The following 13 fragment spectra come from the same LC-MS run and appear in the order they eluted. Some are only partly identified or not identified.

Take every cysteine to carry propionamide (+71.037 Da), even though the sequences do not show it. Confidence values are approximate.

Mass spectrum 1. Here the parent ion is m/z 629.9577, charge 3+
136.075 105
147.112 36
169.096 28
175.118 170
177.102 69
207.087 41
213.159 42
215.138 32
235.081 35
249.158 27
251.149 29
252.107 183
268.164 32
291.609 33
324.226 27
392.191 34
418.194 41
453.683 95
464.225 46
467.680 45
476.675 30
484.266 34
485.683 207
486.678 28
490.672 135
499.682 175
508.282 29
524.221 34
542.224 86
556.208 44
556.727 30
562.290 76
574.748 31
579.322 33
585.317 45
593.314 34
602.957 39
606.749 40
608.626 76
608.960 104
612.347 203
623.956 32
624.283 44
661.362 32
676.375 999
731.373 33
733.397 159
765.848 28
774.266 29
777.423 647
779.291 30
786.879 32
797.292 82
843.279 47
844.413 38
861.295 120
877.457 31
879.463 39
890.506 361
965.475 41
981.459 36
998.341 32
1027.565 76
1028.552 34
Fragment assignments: 175.118 y1, 508.282 y4, 579.322 y5, 676.375 y6, 777.423 y7, 890.506 y8, 1027.565 y9, 593.314 y11++, 252.107 b2, 774.266 b6, 861.295 b7, 998.341 b8, 499.682 b8++, 606.749 b10++, 392.191 y3-NH3, 562.290 y5-NH3, 235.081 b2-NH3, 843.279 b7-H2O, 490.672 b8-H2O++, 623.956 parent-H2O+++, 624.283 parent-NH3+++, 169.096 int. PA, 215.138 int. LT, 251.149 int. HL, 268.164 int. PAV, 136.075 Imm-Y
Best match: HNNCM[+31.9898]ASHLTPAVYAR (0.90)
Theoretical neutral mass: 1886.8516 Da
Precursor mass error: -0.2 ppm
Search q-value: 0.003
Stretches of unproven order: H1-N2, N3-M5, V13-A15

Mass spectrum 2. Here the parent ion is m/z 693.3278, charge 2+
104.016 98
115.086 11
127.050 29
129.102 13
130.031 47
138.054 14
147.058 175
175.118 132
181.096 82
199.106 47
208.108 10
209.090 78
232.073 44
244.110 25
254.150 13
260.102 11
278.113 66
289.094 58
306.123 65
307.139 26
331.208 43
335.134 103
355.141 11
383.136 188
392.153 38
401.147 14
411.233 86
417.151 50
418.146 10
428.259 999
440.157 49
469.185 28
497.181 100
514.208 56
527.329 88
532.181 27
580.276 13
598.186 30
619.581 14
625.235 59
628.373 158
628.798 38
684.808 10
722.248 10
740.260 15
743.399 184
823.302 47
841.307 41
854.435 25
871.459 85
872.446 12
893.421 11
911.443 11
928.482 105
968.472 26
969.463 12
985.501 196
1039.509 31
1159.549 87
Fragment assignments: 175.118 y1, 331.208 y3, 428.259 y4, 527.329 y5, 628.373 y6, 743.399 y7, 871.459 y8, 928.482 y9, 985.501 y10, 1159.549 y11, 580.276 y11++, 628.798 y12++, 401.147 b3, 411.233 y4-NH3, 854.435 y8-NH3, 968.472 y10-NH3, 209.090 b2-H2O, 383.136 b3-H2O, 440.157 b4-H2O, 497.181 b5-H2O, 625.235 b6-H2O, 740.260 b7-H2O, 841.307 b8-H2O, 199.106 a2, 684.808 parent-NH3++, 232.073 int. CG, 254.150 int. VPG, 289.094 int. CGG, 417.151 int. CGGQ, 514.208 int. PCGGQ
Best match: EPCGGQN[+0.9840]TVPGVR (0.99)
Theoretical neutral mass: 1384.6405 Da
Precursor mass error: +0.4 ppm
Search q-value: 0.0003
Stretches of unproven order: G11-V12

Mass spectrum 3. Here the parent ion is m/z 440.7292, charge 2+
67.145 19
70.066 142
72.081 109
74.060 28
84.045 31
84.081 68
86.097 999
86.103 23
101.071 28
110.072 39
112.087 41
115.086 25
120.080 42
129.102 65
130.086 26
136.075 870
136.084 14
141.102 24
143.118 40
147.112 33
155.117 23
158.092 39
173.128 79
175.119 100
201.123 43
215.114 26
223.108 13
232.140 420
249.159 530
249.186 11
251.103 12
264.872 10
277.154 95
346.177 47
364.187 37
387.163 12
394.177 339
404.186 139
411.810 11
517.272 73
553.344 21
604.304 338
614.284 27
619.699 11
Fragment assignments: 175.119 y1, 232.140 y2, 404.186 y4, 517.272 y5, 604.304 y6, 277.154 b2, 364.187 b3, 158.092 y1-NH3, 215.114 y2-NH3, 387.163 y4-NH3, 346.177 b3-H2O, 249.159 a2, 173.128 int. SL-CO, 201.123 int. SL, 223.108 int. YS-CO, 251.103 int. YS, 86.097 Imm-L/I, 112.087 Imm-R-NH3, 136.075 Imm-Y
Best match: LYSLGN[+0.9840]GR (0.99)
Theoretical neutral mass: 879.4450 Da
Precursor mass error: -1.3 ppm
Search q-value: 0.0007
Stretches of unproven order: L1-Y2, G5-N6

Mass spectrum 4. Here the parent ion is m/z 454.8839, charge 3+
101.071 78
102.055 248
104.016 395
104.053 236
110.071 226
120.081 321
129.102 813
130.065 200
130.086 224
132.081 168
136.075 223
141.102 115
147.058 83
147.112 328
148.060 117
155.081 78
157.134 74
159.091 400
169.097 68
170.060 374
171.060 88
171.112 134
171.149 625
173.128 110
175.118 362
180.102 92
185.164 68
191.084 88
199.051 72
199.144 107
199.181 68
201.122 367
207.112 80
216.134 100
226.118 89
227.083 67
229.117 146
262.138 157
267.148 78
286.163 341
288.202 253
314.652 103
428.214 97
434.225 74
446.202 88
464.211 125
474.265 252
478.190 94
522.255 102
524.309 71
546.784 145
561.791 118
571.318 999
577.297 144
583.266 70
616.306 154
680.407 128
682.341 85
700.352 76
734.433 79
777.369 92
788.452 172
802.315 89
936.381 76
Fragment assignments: no assignments
Best match: unassigned

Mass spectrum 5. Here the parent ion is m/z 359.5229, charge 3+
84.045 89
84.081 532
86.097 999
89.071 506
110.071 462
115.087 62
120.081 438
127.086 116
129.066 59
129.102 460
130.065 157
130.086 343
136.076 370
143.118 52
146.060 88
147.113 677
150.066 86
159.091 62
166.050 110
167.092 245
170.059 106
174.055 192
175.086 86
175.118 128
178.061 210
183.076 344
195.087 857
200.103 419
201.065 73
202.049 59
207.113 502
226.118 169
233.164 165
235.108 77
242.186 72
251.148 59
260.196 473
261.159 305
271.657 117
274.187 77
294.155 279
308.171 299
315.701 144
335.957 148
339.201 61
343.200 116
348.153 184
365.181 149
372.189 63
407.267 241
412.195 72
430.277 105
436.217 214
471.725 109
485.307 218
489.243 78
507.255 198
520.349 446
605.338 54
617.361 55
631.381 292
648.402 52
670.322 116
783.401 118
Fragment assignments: 147.113 y1, 365.181 y2, 436.217 y3, 507.255 y4, 670.322 y5, 783.401 y6, 489.243 y8++, 294.155 b3, 130.086 y1-NH3, 348.153 y2-NH3, 129.102 a2, 308.171 int. GHL, 84.081 Imm-K-NH3, 86.097 Imm-L/I, 110.071 Imm-H, 136.076 Imm-Y, 159.091 Imm-W
Best match: VGHLYAAW[+31.9898]K (0.90)
Theoretical neutral mass: 1075.5451 Da
Precursor mass error: +1.7 ppm
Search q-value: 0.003
Stretches of unproven order: G2-H3

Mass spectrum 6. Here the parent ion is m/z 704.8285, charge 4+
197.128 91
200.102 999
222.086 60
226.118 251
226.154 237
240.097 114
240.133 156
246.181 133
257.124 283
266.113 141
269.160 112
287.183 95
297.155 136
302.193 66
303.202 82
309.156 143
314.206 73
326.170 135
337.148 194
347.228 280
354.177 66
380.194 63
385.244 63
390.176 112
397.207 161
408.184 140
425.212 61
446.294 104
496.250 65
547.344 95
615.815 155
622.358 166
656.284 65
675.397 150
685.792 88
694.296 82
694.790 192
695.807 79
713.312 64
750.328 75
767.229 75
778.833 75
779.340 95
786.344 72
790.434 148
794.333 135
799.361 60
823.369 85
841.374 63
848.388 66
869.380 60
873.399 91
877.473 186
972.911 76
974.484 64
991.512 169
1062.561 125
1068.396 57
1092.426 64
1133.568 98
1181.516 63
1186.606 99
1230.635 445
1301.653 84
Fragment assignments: 246.181 y2, 347.228 y3, 446.294 y4, 547.344 y5, 675.397 y6, 790.434 y7, 877.473 y8, 991.512 y9, 1062.561 y10, 1133.568 y11, 1230.635 y12, 615.815 y12++, 1301.653 y13, 200.102 b2, 257.124 b3, 354.177 b4, 425.212 b5, 496.250 b6, 974.484 y9-NH3, 240.097 b3-NH3, 337.148 b4-NH3, 408.184 b5-NH3, 869.380 b18-NH3++, 197.128 int. PV, 226.118 int. GPA, 226.154 int. PK, 240.133 int. PAA, 297.155 int. GPAA, 326.170 int. PVE, 397.207 int. PVEA, 622.358 int. PKPVEA
Best match: AQGPAASAEEPKPVEAPAANSDQTVTVK plus an iron(III) ion in place of three protons (+52.911 Da), site not determined (0.90)

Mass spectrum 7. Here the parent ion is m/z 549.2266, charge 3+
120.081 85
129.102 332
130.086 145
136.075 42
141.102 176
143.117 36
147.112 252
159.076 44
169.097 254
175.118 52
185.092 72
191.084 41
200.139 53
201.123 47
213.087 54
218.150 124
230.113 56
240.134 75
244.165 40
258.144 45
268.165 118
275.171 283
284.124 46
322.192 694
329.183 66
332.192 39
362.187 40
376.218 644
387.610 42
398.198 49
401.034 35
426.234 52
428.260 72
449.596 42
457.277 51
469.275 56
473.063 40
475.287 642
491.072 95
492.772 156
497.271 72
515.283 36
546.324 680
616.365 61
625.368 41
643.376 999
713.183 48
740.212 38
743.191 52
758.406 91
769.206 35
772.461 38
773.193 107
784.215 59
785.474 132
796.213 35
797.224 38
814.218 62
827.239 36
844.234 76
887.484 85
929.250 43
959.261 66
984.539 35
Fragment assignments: 147.112 y1, 218.150 y2, 275.171 y3, 376.218 y4, 475.287 y5, 546.324 y6, 643.376 y7, 322.192 y7++, 758.406 y8, 401.034 b3, 129.102 y1-H2O, 130.086 y1-NH3, 200.139 y2-H2O, 201.123 y2-NH3, 258.144 y3-NH3, 457.277 y5-H2O, 625.368 y7-H2O, 191.084 a2, 141.102 int. PA-CO, 159.076 int. TG, 169.097 int. PA, 185.092 int. DP-CO, 213.087 int. DP, 230.113 int. TGA, 268.165 int. PAV, 284.124 int. ADP, 329.183 int. AVTG, 426.234 int. PAVTG, 497.271 int. PAVTGA
Best match: MSESLDTADPAVTGAK with an iron(III) ion in place of three protons (+52.911 Da); the site is not settled (0.90)

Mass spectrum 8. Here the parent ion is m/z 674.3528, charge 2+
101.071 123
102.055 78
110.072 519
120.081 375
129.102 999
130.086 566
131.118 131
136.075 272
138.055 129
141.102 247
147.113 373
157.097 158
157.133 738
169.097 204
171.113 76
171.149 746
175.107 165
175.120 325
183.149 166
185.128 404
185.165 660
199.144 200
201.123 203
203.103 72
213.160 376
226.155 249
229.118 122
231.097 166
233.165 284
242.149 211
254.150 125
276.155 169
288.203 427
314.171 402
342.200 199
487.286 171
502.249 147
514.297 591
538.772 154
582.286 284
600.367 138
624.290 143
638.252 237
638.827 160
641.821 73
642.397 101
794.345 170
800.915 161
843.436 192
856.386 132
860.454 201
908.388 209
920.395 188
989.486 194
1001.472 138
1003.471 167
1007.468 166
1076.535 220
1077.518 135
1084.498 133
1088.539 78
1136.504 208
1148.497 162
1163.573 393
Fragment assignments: 175.120 y1, 288.203 y2, 514.297 y4, 642.397 y5, 860.454 y6, 989.486 y7, 1076.535 y8, 538.772 y8++, 1163.573 y9, 582.286 y9++, 638.827 y10++, 185.128 b2, 843.436 y6-NH3, 254.150 b3-H2O, 157.133 a2, 102.055 Imm-E
Best match: ALSSEW[+31.9898]KPEIR (0.90)
Theoretical neutral mass: 1346.6830 Da
Precursor mass error: +5.9 ppm
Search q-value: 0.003
Stretches of unproven order: P8-E9

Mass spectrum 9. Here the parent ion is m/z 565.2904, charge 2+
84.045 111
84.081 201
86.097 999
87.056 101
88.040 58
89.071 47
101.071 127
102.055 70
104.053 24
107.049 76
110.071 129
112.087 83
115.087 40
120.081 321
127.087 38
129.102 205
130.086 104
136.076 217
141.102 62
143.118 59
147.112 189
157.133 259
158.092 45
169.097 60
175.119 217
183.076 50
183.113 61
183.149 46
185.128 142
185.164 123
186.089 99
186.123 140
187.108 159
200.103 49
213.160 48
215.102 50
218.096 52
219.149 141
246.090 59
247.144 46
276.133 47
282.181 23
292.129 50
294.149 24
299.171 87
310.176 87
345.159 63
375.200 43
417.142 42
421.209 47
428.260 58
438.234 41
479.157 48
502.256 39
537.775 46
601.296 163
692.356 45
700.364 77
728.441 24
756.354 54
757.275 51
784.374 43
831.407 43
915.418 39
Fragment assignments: 147.112 y1, 310.176 y2, 438.234 y3, 601.296 y4, 700.364 y5, 831.407 y6, 185.128 b2, 299.171 b3, 129.102 y1-H2O, 130.086 y1-NH3, 421.209 y3-NH3, 157.133 a2, 345.159 int. NMV, 84.045 Imm-Q-NH3, 84.081 Imm-K-NH3, 86.097 Imm-L/I, 87.056 Imm-N, 101.071 Imm-Q, 104.053 Imm-M, 136.076 Imm-Y
Best match: LANMVYQYK (0.99)
Theoretical neutral mass: 1128.5638 Da
Precursor mass error: +2.2 ppm
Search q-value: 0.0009
Peptide ends: one end was not made by the enzyme
Stretches of unproven order: L1-A2

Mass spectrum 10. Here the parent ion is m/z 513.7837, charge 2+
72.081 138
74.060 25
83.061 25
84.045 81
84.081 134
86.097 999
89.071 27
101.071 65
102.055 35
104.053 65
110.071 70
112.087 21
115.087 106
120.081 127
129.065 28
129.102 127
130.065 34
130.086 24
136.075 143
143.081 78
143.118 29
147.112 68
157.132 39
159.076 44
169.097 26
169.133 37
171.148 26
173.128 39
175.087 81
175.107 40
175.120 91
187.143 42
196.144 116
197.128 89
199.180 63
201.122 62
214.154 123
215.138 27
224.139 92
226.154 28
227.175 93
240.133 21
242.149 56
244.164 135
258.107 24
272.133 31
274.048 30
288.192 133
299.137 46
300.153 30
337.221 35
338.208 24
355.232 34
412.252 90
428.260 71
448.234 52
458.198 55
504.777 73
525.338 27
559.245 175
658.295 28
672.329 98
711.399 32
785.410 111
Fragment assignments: 175.120 y1, 272.133 y2, 458.198 y4, 559.245 y5, 672.329 y6, 785.410 y7, 242.149 b2, 355.232 b3, 224.139 b2-H2O, 337.221 b3-H2O, 338.208 b3-NH3, 101.071 a1, 214.154 a2, 504.777 parent-H2O++, 187.143 int. LT-CO, 197.128 int. LT-H2O, 199.180 int. LL-CO, 215.138 int. LT, 227.175 int. LL, 74.060 Imm-T, 84.045 Imm-Q-NH3, 86.097 Imm-L/I, 112.087 Imm-R-NH3
Best match: QLLLTADD[-18.0106]R (0.70); alternatively QLLLTAD[-18.0106]DR (0.20)
These differ only in where the modification sits.

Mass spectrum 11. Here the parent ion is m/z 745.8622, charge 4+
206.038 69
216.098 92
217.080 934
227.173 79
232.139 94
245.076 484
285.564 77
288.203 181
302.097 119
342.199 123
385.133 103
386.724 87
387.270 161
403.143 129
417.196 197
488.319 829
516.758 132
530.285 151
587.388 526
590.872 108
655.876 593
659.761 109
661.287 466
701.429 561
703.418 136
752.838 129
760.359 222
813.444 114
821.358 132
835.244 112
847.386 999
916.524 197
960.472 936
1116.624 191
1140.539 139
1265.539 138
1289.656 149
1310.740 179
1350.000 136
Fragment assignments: 288.203 y2, 387.270 y3, 488.319 y4, 587.388 y5, 701.429 y6, 916.524 y8, 1116.624 y10, 1310.740 y12, 655.876 y12++, 245.076 b2, 302.097 b3, 403.143 b4, 385.133 b4-H2O, 217.080 a2, 216.098 int. SQ
Best match: DEGTYTCALHHSGHSPPISSQNVTVLR selected as M+3 (0.90)
Theoretical neutral mass: 2976.4148 Da
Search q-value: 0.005
Stretches of unproven order: D1-E2, Y5-S15, I18-S19, S20-Q21, L26-R27

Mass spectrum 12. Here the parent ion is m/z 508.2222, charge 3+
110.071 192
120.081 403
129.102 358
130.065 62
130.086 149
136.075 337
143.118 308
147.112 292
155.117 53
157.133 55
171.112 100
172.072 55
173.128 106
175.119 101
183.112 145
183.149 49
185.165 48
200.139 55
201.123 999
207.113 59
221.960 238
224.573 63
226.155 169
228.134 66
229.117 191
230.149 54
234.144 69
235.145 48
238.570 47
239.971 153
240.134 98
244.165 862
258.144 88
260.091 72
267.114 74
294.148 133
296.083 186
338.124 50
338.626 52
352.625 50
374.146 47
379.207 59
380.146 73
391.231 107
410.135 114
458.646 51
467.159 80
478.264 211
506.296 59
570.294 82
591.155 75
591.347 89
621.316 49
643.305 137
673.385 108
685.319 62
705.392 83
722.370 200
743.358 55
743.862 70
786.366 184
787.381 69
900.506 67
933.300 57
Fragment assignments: 147.112 y1, 244.165 y2, 391.231 y3, 478.264 y4, 591.347 y5, 705.392 y6, 172.072 b2, 129.102 y1-H2O, 130.086 y1-NH3, 226.155 y2-H2O, 110.071 Imm-H, 120.081 Imm-F
Best match: NGIHDLDNISFPK and an iron(III) ion in place of three protons (+52.911 Da), position not fixed by the fragments (0.90)

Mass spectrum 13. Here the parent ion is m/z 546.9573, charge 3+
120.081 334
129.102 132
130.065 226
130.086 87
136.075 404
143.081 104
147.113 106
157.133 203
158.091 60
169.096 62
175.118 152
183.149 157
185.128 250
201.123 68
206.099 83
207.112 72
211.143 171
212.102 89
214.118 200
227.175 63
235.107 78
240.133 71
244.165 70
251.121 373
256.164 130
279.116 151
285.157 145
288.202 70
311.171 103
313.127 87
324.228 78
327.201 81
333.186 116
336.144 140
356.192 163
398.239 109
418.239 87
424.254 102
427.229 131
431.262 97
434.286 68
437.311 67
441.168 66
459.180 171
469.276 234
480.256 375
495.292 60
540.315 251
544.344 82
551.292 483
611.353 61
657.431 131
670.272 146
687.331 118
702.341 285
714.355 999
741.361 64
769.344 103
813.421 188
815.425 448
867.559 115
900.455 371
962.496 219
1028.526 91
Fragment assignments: 175.118 y1, 333.186 y3, 480.256 y4, 551.292 y5, 714.355 y6, 813.421 y7, 900.455 y8, 185.128 b2, 256.164 b3, 327.201 b4, 398.239 b5, 469.276 b6, 540.315 b7, 611.353 b8, 158.091 y1-NH3, 157.133 a2, 143.081 int. AA, 207.112 int. YA-CO, 214.118 int. AAA, 235.107 int. YA, 285.157 int. AAAA, 120.081 Imm-F, 136.075 Imm-Y
Best match: LAAAAAAAQSVYAFSAR (0.99)
Theoretical neutral mass: 1637.8526 Da
Precursor mass error: -1.5 ppm
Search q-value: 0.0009
Stretches of unproven order: L1-A2, S15-A16

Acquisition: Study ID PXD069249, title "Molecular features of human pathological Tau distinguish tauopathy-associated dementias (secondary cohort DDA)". Source organism: Homo sapiens. Recorded for this sample: material: brain tissue, Brodmann area 39; extract: sarkosyl-insoluble fraction; clinical group: corticobasal degeneration. The sample was digested using trypsin. Fragment spectra were generated by HCD and measured on Q Exactive HF.